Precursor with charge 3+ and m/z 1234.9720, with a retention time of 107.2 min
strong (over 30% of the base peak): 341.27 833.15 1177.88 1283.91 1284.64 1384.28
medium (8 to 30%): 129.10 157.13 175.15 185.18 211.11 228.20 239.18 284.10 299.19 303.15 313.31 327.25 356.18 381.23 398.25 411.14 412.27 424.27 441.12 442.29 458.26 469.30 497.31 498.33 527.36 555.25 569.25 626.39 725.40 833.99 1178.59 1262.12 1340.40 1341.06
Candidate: AIVGVGIDLVSIPDFAEQVDRPGTVFAETFTPGER
P(correct): 90%
Molecular formula: C167H260N42O53
Calculated mass: 3701.8941 Da
Precursor error: +0.0 ppm
Backbone bonds with an ion: 11 of 34
Taxon: Mycolicibacterium smegmatis
Fragment matches: y1 (175.15), y4 (458.26), y15 2+ (833.15), y21 2+ (1177.88), y23 2+ (1283.91), b2 (185.18), b3 (284.10), b4 (341.27), b6 (497.31), b8 (725.40), b27 2+ (1384.28), y4-NH3 (441.12), a5 (412.27), a2 or y1-H2O (157.13), y24 2+ or b26-NH3 2+ (1340.40)

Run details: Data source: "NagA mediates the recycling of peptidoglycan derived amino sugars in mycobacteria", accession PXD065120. Sample organism: Mycolicibacterium smegmatis. The sample: material: whole cells; medium: Middlebrook 7H9; time: mid-exponential phase (OD600 0.8); genotype: nagA deletion mutant. Digested with trypsin. Instrument for these spectra: Orbitrap Fusion. MS2 resolution: low (0.5 m/z tolerance).